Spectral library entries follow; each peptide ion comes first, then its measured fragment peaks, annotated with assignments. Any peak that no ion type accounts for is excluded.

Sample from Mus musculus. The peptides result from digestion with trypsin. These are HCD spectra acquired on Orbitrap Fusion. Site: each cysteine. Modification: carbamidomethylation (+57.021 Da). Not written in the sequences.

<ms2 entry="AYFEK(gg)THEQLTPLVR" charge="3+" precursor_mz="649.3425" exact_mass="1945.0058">
<mz>120.08 136.08 175.12 207.11 235.11 249.12 277.12 484.32 519.26 546.81 585.37 597.33 718.40 773.92 782.92 826.52 847.45 847.96 854.42 856.47 955.57 1092.62 1193.66</mz>
<intensity>19 100 12 58 28 4 4 27 4 9 16 6 28 13 25 23 7 9 4 59 21 19 15</intensity>
<annotation>"Imm-F" "Imm-Y" "y1+" "a2+" "b2+" "internal FE-CO" "internal FE" "y4+" "internal FEK(gg)" "y9++" "y5+" "y10++" "y11++" "y12-H2O++" "y12++" "y7+" "y13-H2O++" "y13-NH3++" "b6+" "y13++" "y8+" "y9+" "y10+"</annotation>
</ms2>
Estimated probability: 99%

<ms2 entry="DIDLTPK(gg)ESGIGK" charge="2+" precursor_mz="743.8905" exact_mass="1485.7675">
<mz>129.10 147.11 186.12 187.11 201.12 204.13 229.12 330.16 340.20 344.14 457.23 461.27 465.26 469.24 506.77 515.78 556.27 558.28 570.29 590.31 620.83 726.38 734.88 832.45 911.49 929.50 1030.55 1143.64 1240.66 1258.67</mz>
<intensity>5 4 2 2 51 6 24 7 3 45 6 8 21 7 3 8 4 6 3 9 2 20 2 8 6 100 35 7 3 11</intensity>
<annotation>"y1-H2O+" "y1+" "y2-H2O+" "y2-NH3+" "a2+" "y2+" "b2+" "internal DLT" "internal PK(gg)" "b3+" "b4+" "y5+" "y8++" "internal PK(gg)E" "y9-H2O++" "y9++" "internal PK(gg)ES" "b5+" "internal TPK(gg)E" "y6+" "y11-H2O++" "internal PK(gg)ESGI" "prec-H2O++" "y7+" "y8-H2O+" "y8+" "y9+" "y10+" "y11-H2O+" "y11+"</annotation>
</ms2>
Estimated probability: 99%

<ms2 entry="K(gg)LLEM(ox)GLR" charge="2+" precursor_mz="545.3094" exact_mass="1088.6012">
<mz>158.09 175.12 288.20 328.23 339.20 345.22 356.23 428.26 441.32 451.31 469.31 492.26 513.31 536.30 557.30 603.29 621.30 670.39 734.39 783.47 847.47 851.50</mz>
<intensity>1 10 2 23 3 9 13 11 2 1 13 13 15 2 26 2 32 87 100 35 42 1</intensity>
<annotation>"y1-NH3+" "y1+" "y2+" "a2+" "b2-NH3+" "y3+" "b2+" "y4-CH4SO+" "a3+" "b3-H2O+" "b3+" "y4+" "prec-CH4SO++" "prec-H2O++" "y5-CH4SO+" "y5-H2O+" "y5+" "y6-CH4SO+" "y6+" "y7-CH4SO+" "y7+" "b7-CH4SO+"</annotation>
</ms2>
Estimated probability: 99%